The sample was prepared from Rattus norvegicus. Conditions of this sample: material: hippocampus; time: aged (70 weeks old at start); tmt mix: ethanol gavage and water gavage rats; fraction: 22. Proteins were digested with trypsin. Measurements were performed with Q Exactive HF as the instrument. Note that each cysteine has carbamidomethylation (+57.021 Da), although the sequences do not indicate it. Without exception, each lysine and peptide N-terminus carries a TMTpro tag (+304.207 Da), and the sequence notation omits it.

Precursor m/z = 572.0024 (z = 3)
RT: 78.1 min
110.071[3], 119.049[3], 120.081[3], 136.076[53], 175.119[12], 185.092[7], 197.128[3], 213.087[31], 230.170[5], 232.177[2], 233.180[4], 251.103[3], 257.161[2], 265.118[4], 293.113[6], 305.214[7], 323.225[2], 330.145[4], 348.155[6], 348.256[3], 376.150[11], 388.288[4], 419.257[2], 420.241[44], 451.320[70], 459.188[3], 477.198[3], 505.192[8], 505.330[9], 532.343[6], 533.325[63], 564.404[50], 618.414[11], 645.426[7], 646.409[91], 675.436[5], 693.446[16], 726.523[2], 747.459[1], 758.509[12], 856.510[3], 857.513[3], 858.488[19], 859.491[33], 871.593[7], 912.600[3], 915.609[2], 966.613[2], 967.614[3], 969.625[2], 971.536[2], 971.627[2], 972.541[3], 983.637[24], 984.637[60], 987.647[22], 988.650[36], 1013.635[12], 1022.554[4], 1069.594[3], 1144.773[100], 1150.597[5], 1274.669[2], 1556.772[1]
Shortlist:
  DILPDYELK, 0.99
Molecular formula: C67[13C]14H130N12[15N]4O23 | Share of listed intensity explained: 56% | Cleavages seen: 8 of 8 | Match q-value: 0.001 | Species: Rattus norvegicus | Neutral mass: 1712.985 Da | Order not fixed by the main ion series: none
Annotated peaks:
110.071[3] ?, 119.049[3] ?, 120.081[3] ?, 136.076[53] immonium Y, 175.119[12] ?, 185.092[7] PD-CO internal, 197.128[3] ?, 213.087[31] PD internal, 230.170[5] ?, 232.177[2] ?, 233.180[4] ?, 251.103[3] ?, 257.161[2] ?, 265.118[4] YE-CO internal, 293.113[6] YE internal, 305.214[7] intact tag, 323.225[2] ?, 330.145[4] ?, 348.155[6] ?, 348.256[3] ?, 376.150[11] PDY internal, 388.288[4] ?, 419.257[2] ?, 420.241[44] b1, 451.320[70] y1, 459.188[3] ?, 477.198[3] ?, 505.192[8] PDYE internal, 505.330[9] a2, 532.343[6] ?, 533.325[63] b2, 564.404[50] y2, 618.414[11] a3, 645.426[7] ?, 646.409[91] b3, 675.436[5] y3-H2O, 693.446[16] y3, 726.523[2] ?, 747.459[1] ?, 758.509[12] ?, 856.510[3] y4, 857.513[3] y4 13C, 858.488[19] b5, 859.491[33] ?, 871.593[7] ?, 912.600[3] ?, 915.609[2] ?, 966.613[2] ?, 967.614[3] ?, 969.625[2] ?, 971.536[2] y5, 971.627[2] ?, 972.541[3] ?, 983.637[24] ?, 984.637[60] ?, 987.647[22] ?, 988.650[36] ?, 1013.635[12] ?, 1022.554[4] ?, 1069.594[3] ?, 1144.773[100] ?, 1150.597[5] b7, 1274.669[2] ?, 1556.772[1] ?